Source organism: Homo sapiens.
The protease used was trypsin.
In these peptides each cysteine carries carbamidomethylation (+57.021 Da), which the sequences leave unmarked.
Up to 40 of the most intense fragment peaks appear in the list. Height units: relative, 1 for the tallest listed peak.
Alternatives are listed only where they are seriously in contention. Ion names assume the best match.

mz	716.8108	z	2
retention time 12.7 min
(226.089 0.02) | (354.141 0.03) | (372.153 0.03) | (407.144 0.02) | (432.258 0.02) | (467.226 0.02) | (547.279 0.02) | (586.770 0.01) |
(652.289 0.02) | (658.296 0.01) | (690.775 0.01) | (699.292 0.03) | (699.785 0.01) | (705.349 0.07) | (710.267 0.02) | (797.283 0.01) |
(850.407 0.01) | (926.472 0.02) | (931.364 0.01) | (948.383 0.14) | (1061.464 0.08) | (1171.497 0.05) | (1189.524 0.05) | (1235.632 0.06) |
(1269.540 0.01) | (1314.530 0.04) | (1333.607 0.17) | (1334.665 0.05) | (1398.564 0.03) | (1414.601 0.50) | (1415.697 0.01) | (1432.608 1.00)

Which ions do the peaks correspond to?
432.258: y3 +EKR, 547.279: y4 +D, 705.349: y6 +SA, 948.383: y7 +Y[Phospho], 1061.464: y8 +I, 1189.524: y9 +Q, 652.289: y10²⁺ +N, 372.153: b3 +ENQ, 931.364: y7-NH3, 1171.497: y9-H2O, 354.141: b3-H2O, 467.226: b4-H2O, 710.267: b5-H2O, 797.283: b6-H2O, 1432.608: prec

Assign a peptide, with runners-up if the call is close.
ENQIY[Phospho]SADEKR
Est. probability: 99%